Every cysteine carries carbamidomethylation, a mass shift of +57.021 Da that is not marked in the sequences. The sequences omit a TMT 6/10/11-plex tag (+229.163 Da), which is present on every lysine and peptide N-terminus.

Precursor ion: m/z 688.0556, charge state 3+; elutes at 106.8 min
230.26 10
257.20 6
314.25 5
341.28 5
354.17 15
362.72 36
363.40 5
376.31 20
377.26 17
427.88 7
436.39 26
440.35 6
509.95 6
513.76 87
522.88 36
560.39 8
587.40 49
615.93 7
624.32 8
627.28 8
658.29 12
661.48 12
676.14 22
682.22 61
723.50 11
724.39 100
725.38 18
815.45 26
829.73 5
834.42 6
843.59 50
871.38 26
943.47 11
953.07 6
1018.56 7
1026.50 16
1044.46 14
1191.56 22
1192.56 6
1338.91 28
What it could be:
  FPLVEQTFFPNHK (prob. 99%)
PTMs: only the fixed ones; Chemical formula: C94[13C]8H150N20[15N]2O23; Share of listed intensity explained: 85%; Bond coverage: 10 of 12; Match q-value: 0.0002; Protein: Synapsin-3 (Syn3, Q8JZP2); Protein's organism: Mus musculus; Precursor neutral mass: 2061.145 Da; Residues the ladder does not order: P2-L3, V4-E5
Interpreted peaks:
230.26 10 = ?
257.20 6 = y2²⁺
314.25 5 = y3²⁺
341.28 5 = ?
354.17 15 = ?
362.72 36 = y4²⁺
363.40 5 = ?
376.31 20 = y1
377.26 17 = ?
427.88 7 = ?
436.39 26 = y5²⁺
440.35 6 = ?
509.95 6 = y6²⁺
513.76 87 = b7-H2O²⁺
522.88 36 = b7²⁺
560.39 8 = y7²⁺
587.40 49 = b3
615.93 7 = ?
624.32 8 = y8²⁺
627.28 8 = y3
658.29 12 = a4
661.48 12 = ?
676.14 22 = ?
682.22 61 = parent-H2O³⁺
723.50 11 = ?
724.39 100 = y4
725.38 18 = y4 isotope
815.45 26 = b5
829.73 5 = ?
834.42 6 = y12-H2O²⁺
843.59 50 = y12²⁺
871.38 26 = y5
943.47 11 = b6
953.07 6 = ?
1018.56 7 = y6
1026.50 16 = b7-H2O
1044.46 14 = b7
1191.56 22 = b8
1192.56 6 = b8 isotope
1338.91 28 = b9

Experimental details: organism=Mus musculus. Peptides were generated by digestion with trypsin. Fragmentation = CID. Low-resolution MS/MS; allow 0.5 m/z on fragment masses.